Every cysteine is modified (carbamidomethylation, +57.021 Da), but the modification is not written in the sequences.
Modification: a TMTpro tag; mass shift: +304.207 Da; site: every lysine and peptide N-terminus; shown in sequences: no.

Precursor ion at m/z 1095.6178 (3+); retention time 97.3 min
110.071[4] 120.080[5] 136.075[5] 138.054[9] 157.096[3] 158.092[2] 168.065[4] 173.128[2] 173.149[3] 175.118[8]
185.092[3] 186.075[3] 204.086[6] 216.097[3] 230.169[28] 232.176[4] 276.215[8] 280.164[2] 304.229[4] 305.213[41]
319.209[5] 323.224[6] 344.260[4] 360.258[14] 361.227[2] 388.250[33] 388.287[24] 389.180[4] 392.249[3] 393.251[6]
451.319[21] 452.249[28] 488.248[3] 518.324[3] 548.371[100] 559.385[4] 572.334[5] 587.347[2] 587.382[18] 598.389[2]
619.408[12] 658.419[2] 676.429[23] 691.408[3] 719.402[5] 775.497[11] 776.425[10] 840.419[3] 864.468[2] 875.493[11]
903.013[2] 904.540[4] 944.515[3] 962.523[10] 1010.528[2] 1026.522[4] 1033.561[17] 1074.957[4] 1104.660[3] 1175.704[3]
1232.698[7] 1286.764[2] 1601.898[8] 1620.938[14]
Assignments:
451.319 y1 +K
548.371 y2 +P
619.408 y3 +A
676.429 y4 +G
775.497 y5 +V
388.250 y5++
904.540 y6 +E
1104.660 y8 +SL
1601.898 y13
452.249 b1 +M(+15.99)
840.419 b5
1026.522 b7 +VS
658.419 y4-H2O
572.334 b3-CH4SO
719.402 b4-CH4SO
776.425 b5-CH4SO
875.493 b6-CH4SO
962.523 b7-CH4SO
1033.561 b8-CH4SO
157.096 int GV
185.092 int PS
389.180 int PSFG
488.248 int PSFGV
587.382 int PGK
120.080 imm F
305.213 cleaved tag
ID: M(+15.99)PSFGVSAPGKPSLEASLEVGAPK [0.99]
Molecular formula: C129[13C]21H245N29[15N]6O43S; Calculated mass: 3283.8308 Da; Precursor error: +0.2 ppm; Explained intensity: 64%; Bond coverage: 11 of 23; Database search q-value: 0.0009; Residues whose order the peaks leave open: P2-G5, V6-S7, A8-K11, P12-A16, S17-L18

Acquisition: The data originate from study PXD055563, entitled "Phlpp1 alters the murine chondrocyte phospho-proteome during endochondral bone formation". Sample from Mus musculus. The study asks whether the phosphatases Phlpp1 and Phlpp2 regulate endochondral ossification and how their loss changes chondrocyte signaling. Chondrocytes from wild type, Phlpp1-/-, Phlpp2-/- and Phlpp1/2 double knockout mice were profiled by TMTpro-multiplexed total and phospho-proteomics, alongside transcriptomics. Conditions of this sample: material: chondrocytes; extract: total protein (unenriched); fraction: 12. Proteins were cut into peptides with trypsin. The mass spectrometer was Orbitrap Fusion Lumos.